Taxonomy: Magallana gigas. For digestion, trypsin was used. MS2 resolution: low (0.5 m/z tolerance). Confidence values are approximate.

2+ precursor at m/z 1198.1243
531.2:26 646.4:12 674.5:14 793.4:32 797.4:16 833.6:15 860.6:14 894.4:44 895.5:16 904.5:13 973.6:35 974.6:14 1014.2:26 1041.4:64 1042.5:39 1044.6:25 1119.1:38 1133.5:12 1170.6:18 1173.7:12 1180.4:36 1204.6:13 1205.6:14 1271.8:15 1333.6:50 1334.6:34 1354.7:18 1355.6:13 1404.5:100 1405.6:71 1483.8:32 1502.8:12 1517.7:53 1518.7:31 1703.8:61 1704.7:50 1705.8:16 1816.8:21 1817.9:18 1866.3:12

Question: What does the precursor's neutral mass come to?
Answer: Neutral mass = 2 × (m/z − 1.00728) = 2394.234 Da.

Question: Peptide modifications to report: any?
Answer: None to report.

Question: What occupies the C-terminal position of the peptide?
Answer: Residue: arginine (R).

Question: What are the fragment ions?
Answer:
m/z 531.2: y5
m/z 646.4: y6
m/z 793.4: y7
m/z 894.4: y8
m/z 1041.4: y9
m/z 1204.6: y10
m/z 1333.6: y11
m/z 1404.5: y12
m/z 1517.7: y13
m/z 1703.8: y14
m/z 1816.8: y15
m/z 1014.2: y17(2+)
m/z 1119.1: y19(2+)
m/z 1354.7: b12
m/z 674.5: b7-H2O
m/z 860.6: b8-H2O
m/z 973.6: b9-H2O
m/z 1044.6: b10-H2O
m/z 1173.7: b11-H2O
m/z 1483.8: b13-H2O
m/z 895.5: y8 M+1
m/z 974.6: b9-H2O M+1
m/z 1042.5: y9 M+1
m/z 1334.6: y11 M+1
m/z 1355.6: b12 M+1
m/z 1405.6: y12 M+1
m/z 1518.7: y13 M+1
m/z 1704.7: y14 M+1
m/z 1817.9: y15 M+1

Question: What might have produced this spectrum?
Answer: GTPLPIIWIAEYFTFDGEGIR (99%)

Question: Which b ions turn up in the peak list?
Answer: b12.

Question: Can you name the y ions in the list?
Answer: y5, y6, y7, y8, y9, y10, y11, y12, y13, y14, y15, y17 and y19.

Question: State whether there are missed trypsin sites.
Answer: No.

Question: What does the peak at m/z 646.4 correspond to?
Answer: The signal at m/z 646.4 corresponds to y6, namely the last 6 residues (DGEGIR), charge 1+.